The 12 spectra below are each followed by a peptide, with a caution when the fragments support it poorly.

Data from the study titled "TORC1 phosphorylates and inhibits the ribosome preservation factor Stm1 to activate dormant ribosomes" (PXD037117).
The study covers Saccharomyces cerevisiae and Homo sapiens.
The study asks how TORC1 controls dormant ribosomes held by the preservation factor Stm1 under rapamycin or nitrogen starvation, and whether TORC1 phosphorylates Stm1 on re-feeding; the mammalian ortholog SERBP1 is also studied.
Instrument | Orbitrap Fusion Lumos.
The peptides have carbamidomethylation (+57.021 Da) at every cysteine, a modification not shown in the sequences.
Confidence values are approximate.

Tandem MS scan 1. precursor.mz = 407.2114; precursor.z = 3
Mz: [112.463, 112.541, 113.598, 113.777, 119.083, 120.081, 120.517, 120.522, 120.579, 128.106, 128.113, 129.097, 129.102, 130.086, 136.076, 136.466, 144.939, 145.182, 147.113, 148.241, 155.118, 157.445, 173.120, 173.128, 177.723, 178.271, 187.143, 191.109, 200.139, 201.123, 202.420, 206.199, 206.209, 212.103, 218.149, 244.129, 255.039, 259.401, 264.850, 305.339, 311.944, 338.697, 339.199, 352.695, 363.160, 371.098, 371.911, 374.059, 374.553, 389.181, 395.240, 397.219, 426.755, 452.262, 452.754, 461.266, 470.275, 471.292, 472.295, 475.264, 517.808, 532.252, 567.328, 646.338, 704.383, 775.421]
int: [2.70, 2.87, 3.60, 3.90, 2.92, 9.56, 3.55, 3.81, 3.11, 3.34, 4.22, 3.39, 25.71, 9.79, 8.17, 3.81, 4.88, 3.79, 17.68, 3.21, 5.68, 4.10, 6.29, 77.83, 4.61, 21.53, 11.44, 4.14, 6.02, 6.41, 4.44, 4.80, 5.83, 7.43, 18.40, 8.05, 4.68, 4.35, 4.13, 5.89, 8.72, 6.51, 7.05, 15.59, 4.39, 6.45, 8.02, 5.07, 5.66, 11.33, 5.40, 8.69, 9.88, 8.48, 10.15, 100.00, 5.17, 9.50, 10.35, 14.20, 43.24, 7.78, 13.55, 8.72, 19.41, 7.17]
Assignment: SIS[+79.9663]IRDLHAK (95%)
Monoisotopic mass: 1218.6122 Da; Precursor mass error: +0.2 ppm
Fragment assignments: [(461.266, "y8-H3PO4++"), (173.128, "a2"), (517.808, "y9-H3PO4++"), (129.102, "y1-H2O"), (218.149, "y2"), (147.113, "y1"), (452.754, "b8-H3PO4++"), (426.755, "y7++"), (130.086, "y1-NH3"), (201.123, "b2"), (200.139, "y2-H2O"), (374.553, "parent-H3PO4+++")]

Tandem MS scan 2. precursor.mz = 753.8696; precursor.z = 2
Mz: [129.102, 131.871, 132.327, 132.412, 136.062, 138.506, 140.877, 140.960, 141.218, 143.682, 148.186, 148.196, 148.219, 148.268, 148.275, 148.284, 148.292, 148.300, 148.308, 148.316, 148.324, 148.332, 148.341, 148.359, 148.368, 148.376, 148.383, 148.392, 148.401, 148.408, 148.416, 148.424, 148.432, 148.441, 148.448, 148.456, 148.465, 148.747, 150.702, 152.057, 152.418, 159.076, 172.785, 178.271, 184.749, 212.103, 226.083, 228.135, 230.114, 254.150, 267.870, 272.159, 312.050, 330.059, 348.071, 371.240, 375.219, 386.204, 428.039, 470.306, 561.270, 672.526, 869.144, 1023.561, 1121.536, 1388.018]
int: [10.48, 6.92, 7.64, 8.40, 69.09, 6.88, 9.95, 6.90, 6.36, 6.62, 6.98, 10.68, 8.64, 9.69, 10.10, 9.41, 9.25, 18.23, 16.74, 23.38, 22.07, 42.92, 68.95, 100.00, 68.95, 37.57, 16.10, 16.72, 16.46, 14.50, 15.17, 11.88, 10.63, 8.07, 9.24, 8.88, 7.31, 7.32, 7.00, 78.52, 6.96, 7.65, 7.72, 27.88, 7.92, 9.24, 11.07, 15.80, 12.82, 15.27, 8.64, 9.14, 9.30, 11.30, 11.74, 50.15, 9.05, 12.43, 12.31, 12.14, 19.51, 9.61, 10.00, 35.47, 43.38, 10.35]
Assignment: no peptide assigned

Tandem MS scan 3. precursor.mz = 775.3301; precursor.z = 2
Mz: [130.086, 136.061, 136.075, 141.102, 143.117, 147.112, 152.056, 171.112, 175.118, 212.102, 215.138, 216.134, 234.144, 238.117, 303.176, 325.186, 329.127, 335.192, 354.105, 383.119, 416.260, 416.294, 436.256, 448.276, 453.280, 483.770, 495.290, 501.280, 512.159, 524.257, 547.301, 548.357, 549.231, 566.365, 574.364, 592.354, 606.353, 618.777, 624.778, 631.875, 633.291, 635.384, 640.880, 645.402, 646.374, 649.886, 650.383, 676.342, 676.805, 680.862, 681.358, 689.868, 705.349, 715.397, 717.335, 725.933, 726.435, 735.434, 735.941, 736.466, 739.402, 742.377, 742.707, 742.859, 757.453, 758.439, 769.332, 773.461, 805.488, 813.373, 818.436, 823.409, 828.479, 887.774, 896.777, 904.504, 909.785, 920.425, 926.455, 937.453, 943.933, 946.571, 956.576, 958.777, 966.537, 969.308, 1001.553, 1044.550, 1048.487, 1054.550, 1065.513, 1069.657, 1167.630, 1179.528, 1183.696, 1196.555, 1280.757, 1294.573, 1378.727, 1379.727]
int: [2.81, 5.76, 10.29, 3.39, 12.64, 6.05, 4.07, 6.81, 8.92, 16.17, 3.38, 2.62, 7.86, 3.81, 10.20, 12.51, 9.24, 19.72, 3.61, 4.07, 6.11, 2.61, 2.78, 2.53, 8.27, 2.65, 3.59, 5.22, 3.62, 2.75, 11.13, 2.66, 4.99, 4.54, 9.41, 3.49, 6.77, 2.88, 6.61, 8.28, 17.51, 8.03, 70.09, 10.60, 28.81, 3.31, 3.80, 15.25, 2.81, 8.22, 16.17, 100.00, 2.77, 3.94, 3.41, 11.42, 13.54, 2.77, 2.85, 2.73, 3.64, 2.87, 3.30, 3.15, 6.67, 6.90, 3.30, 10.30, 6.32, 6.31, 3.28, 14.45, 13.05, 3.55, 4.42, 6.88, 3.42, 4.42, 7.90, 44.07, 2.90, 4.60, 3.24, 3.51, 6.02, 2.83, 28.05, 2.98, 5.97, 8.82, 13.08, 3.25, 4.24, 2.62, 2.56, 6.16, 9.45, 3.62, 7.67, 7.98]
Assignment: VSS[+79.9663]MQNFEMIQR (80%); alternatively VS[+79.9663]SMQNFEMIQR (20%)
The site of the modification is ambiguous.
Fragment assignments, assuming the first: [(937.453, "y7"), (633.291, "y10-H3PO4++"), (676.342, "y5"), (823.409, "y6"), (1065.513, "y8"), (547.301, "y4"), (303.176, "y2"), (175.118, "y1"), (1196.555, "y9"), (416.260, "y3"), (1048.487, "y8-NH3"), (920.425, "y7-NH3"), (354.105, "b3"), (676.805, "y11-H3PO4++"), (524.257, "y8-H2O++"), (1179.528, "y9-NH3")]

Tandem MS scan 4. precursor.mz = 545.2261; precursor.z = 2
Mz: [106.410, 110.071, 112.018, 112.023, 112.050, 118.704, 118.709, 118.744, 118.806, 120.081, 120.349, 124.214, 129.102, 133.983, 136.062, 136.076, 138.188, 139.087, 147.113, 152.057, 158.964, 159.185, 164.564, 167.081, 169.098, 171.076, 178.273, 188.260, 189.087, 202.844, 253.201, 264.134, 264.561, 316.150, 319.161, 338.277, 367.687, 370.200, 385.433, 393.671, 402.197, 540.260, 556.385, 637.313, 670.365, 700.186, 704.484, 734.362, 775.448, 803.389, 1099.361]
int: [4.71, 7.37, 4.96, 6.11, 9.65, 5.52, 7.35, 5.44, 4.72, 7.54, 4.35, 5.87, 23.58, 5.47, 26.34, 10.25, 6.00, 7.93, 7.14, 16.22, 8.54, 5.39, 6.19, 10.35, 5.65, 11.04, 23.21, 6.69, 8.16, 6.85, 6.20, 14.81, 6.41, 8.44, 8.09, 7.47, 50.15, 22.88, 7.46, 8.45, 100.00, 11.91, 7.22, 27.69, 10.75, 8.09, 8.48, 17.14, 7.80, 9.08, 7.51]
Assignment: TSS[+79.9663]PPM[+15.9949]FAR (95%)
Monoisotopic mass: 1088.4362 Da; Precursor mass error: +1.3 ppm
Fragment assignments: [(402.197, "y7-H3PO4++"), (367.687, "y6++"), (637.313, "y5"), (734.362, "y6"), (540.260, "y4"), (171.076, "b2-H2O"), (670.365, "y6-CH4SO"), (803.389, "y7-H3PO4"), (189.087, "b2"), (319.161, "y5++"), (120.081, "immonium F")]

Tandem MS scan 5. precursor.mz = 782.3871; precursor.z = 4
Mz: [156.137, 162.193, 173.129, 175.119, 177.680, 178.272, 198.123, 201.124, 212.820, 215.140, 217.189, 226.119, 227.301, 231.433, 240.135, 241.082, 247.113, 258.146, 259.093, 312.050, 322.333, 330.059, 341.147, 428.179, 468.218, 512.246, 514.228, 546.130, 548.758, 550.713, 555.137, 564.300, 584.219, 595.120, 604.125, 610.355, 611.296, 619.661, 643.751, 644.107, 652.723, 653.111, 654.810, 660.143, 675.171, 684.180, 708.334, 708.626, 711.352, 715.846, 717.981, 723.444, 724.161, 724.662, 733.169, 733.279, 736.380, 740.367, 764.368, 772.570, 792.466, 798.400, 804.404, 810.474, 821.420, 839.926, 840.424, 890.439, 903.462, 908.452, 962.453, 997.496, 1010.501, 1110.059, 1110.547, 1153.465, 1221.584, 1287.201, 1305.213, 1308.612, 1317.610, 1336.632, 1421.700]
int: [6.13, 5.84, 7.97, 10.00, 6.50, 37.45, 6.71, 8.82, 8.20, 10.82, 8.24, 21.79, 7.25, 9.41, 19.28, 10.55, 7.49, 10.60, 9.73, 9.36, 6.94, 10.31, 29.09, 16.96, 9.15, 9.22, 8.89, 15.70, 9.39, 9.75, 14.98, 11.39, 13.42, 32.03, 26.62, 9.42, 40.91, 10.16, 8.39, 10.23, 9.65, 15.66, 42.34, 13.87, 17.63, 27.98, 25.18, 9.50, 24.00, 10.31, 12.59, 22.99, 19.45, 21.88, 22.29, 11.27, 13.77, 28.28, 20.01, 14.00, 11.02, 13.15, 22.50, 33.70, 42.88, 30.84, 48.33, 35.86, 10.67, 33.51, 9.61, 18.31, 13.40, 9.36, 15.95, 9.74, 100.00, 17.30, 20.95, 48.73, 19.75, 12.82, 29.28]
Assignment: unassigned

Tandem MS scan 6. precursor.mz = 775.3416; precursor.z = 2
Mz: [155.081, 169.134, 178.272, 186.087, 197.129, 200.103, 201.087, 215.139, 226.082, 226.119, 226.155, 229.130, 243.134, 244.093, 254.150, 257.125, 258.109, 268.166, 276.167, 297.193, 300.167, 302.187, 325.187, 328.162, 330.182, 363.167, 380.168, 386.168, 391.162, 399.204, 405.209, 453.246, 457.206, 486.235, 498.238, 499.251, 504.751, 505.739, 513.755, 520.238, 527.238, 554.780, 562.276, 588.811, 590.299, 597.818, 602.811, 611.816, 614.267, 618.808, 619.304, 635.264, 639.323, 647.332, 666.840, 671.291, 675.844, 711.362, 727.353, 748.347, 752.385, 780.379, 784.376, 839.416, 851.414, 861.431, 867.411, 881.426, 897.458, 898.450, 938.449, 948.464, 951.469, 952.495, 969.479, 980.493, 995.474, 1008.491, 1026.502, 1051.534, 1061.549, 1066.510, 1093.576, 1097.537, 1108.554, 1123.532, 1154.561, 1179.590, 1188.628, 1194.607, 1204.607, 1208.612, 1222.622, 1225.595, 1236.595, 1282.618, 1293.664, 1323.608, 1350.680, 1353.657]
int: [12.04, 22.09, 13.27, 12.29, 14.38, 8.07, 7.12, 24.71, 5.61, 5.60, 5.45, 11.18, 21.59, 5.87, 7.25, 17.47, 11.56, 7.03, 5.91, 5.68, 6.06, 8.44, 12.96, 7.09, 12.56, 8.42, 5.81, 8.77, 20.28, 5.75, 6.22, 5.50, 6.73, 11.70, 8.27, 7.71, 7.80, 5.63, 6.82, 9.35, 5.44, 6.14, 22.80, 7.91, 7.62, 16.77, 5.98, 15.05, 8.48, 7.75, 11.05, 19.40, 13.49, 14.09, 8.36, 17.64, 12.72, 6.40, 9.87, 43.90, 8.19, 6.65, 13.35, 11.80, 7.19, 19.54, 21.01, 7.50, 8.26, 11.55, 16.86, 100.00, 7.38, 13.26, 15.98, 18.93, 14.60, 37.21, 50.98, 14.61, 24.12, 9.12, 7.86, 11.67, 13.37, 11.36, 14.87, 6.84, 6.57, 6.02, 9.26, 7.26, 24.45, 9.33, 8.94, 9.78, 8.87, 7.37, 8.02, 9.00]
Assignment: SSS[+79.9663]FISILDDETR (45%); alternatively S[+79.9663]SSFISILDDETR (35%); alternatively SS[+79.9663]SFISILDDETR (20%)
The site of the modification is ambiguous.
Fragment assignments, assuming the first: [(948.464, "y8"), (748.347, "y6"), (1061.549, "y9"), (391.162, "b4-H3PO4"), (861.431, "y7"), (635.264, "y5"), (639.323, "y11-H3PO4++"), (520.238, "y4"), (1208.612, "y10"), (405.209, "y3"), (276.167, "y2"), (244.093, "b3-H3PO4")]

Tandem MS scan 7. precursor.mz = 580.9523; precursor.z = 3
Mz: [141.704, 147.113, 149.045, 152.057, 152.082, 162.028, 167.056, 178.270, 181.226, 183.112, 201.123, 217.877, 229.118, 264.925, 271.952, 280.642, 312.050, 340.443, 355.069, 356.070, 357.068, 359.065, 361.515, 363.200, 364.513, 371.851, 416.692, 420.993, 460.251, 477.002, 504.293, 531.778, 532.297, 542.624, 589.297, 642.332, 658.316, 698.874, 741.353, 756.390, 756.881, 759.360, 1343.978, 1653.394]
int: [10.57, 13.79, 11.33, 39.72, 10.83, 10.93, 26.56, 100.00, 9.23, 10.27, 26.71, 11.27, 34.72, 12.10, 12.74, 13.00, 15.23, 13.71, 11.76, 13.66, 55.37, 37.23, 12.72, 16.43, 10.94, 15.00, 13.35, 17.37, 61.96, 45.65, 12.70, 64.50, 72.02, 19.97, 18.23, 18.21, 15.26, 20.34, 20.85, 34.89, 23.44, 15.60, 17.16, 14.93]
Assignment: no confident match

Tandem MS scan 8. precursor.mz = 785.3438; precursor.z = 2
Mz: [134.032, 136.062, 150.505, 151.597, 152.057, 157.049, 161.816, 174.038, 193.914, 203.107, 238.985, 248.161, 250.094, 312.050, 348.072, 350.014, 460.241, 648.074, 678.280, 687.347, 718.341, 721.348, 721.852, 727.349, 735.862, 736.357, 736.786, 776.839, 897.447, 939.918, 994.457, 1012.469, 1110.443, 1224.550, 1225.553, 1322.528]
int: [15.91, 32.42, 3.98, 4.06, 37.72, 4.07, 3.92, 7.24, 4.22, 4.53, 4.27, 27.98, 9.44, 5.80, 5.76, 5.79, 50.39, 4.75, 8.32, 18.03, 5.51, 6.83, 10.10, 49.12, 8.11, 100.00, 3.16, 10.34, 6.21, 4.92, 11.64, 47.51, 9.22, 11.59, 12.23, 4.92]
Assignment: unknown

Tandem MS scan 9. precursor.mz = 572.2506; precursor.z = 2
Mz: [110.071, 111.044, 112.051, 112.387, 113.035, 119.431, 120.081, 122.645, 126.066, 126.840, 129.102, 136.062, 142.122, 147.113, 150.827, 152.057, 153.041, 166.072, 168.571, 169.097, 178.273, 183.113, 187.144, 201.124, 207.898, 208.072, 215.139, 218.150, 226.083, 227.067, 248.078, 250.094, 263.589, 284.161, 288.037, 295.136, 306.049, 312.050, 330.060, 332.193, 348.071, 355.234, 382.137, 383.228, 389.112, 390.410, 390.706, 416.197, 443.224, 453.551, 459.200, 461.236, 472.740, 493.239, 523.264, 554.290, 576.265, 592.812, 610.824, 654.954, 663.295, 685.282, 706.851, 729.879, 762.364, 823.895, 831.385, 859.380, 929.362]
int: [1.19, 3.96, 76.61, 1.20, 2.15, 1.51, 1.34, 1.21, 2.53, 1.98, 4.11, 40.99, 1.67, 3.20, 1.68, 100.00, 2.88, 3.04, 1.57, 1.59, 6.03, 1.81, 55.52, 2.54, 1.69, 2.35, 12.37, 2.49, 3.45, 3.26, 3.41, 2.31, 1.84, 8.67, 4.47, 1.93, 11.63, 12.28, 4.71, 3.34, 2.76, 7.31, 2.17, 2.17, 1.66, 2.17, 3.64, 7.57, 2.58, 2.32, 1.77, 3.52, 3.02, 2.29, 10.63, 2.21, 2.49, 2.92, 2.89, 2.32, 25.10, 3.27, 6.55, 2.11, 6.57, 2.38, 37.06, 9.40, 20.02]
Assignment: TIS[+79.9663]VSDENAK (99%)
Monoisotopic mass: 1142.4856 Da; Precursor mass error: +0.9 ppm
Fragment assignments: [(187.144, "a2"), (831.385, "y8-H3PO4"), (663.295, "y6"), (929.362, "y8"), (215.139, "b2"), (523.264, "parent-H3PO4++"), (284.161, "b3-H3PO4"), (416.197, "y8-H3PO4++"), (762.364, "y7"), (129.102, "y1-H2O"), (461.236, "y4"), (332.193, "y3"), (147.113, "y1"), (472.740, "y9-H3PO4++"), (443.224, "y4-H2O"), (201.124, "y2-NH3"), (218.150, "y2"), (576.265, "y5"), (382.137, "b3"), (383.228, "b4-H3PO4")]

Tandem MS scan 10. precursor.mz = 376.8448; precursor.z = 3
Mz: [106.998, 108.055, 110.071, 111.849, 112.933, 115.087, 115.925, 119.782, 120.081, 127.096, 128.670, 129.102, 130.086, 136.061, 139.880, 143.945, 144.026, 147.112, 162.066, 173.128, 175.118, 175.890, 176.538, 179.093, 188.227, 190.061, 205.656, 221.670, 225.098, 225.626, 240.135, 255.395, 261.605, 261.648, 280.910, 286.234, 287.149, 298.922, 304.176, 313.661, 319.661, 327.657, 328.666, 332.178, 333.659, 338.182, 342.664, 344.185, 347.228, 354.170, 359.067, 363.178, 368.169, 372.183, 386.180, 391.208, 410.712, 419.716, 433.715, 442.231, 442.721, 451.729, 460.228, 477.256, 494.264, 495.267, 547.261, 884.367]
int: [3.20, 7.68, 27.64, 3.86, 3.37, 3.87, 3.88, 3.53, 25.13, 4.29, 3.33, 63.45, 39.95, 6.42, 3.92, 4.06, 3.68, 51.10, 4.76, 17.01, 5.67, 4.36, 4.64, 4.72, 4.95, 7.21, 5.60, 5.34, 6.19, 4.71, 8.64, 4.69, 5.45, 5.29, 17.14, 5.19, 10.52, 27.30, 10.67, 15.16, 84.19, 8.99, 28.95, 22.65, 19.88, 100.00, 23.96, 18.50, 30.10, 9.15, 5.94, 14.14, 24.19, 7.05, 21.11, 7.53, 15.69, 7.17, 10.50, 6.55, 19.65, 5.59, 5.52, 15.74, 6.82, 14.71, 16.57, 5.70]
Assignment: FRSSS[+79.9663]HSLK (60%); alternatively FRSS[+79.9663]SHSLK (35%)
The site of the modification is ambiguous.
Fragment assignments, assuming the first: [(338.182, "internal-HSL"), (129.102, "y1-H2O"), (147.112, "y1"), (130.086, "y1-NH3"), (347.228, "y3"), (110.071, "immonium H"), (120.081, "immonium F"), (342.664, "b6-H3PO4++"), (386.180, "b7-H3PO4++"), (442.721, "b8-H3PO4++"), (344.185, "parent-H3PO4+++"), (547.261, "b5-H3PO4"), (304.176, "b2"), (287.149, "b2-NH3"), (391.208, "b3"), (442.231, "y8-H3PO4++"), (460.228, "b4-H2O")]

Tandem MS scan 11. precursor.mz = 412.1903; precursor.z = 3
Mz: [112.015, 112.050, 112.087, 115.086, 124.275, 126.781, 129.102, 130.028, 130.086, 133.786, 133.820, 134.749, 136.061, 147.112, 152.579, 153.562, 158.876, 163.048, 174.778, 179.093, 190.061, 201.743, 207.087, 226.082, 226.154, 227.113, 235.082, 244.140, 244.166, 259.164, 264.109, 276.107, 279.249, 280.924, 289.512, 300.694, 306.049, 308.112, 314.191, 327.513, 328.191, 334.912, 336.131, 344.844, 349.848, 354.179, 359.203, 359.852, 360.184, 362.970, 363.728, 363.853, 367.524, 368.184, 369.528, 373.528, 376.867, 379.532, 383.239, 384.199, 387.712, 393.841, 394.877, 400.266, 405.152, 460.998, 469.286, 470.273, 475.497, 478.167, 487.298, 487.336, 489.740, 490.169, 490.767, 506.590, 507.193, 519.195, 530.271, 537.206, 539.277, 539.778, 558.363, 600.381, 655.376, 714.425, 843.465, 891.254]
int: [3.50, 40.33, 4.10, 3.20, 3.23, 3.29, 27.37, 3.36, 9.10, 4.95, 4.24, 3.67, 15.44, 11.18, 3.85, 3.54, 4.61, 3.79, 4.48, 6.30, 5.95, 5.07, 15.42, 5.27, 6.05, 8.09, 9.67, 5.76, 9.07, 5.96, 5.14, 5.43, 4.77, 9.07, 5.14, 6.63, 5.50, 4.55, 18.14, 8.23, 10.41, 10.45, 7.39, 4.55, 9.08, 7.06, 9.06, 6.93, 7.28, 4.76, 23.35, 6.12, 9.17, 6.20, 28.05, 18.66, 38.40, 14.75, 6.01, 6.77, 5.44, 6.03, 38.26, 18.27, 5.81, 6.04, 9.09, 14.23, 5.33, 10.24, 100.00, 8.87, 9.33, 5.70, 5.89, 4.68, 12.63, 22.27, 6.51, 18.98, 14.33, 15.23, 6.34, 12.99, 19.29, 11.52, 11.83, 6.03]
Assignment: SS[+79.9663]HENLSRPK (50%); alternatively S[+79.9663]SHENLSRPK (45%)
The site of the modification is ambiguous.
Fragment assignments, assuming the first: [(487.298, "y4"), (129.102, "y1-H2O"), (537.206, "b5-H3PO4"), (400.266, "y3"), (379.532, "parent-H3PO4+++"), (470.273, "y4-NH3"), (600.381, "y5"), (843.465, "y7"), (714.425, "y6"), (147.112, "y1"), (130.086, "y1-NH3"), (469.286, "y4-H2O"), (244.166, "y2"), (327.513, "y8+++"), (300.694, "y5++"), (226.154, "y2-H2O"), (383.239, "y3-NH3"), (490.767, "y8++"), (112.087, "immonium R-NH3")]

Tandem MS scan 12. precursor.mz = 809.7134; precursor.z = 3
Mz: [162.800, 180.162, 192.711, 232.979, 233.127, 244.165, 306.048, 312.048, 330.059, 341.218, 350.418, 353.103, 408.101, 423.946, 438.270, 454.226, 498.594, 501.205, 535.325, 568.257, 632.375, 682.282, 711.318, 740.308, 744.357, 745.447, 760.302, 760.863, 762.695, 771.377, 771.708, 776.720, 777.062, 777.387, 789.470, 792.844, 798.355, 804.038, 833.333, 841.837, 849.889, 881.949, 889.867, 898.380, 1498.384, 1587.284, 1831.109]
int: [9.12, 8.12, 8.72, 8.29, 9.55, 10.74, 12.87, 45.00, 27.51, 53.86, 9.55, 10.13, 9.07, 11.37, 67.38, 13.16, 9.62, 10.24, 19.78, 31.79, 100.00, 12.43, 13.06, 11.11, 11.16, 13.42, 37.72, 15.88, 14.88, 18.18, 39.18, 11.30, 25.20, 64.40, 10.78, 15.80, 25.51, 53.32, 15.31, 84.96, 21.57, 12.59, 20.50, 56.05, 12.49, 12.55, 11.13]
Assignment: no confident match